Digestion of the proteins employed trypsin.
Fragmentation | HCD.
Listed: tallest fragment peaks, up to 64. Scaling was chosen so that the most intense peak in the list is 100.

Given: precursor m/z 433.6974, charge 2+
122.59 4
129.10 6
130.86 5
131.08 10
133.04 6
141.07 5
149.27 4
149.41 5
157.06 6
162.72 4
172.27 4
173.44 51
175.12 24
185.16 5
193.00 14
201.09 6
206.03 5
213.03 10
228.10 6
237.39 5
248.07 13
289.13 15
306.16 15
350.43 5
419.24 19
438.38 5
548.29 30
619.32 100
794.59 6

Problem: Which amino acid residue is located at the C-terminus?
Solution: The residue is arginine (R).

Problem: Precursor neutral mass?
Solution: The expression (m/z − 1.00728) × 2 evaluates to 865.380 Da.

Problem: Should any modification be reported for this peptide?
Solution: Yes, the peptide has carbamidomethylation on C2.

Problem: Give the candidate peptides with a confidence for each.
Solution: SC[Carbamidomethyl]AEIMR, probability 99%

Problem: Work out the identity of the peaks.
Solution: 133.04 immonium C(cam), 175.12 y1, 201.09 internal AE, 248.07 b2, 289.13 y2-NH3, 306.16 y2, 419.24 y3, 548.29 y4, 619.32 y5

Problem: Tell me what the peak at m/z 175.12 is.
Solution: The m/z 175.12 peak is y1, meaning the last residue (R), charge 1+.

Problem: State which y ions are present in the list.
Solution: y1, y2, y3, y4 and y5.

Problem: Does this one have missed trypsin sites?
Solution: Count: 0.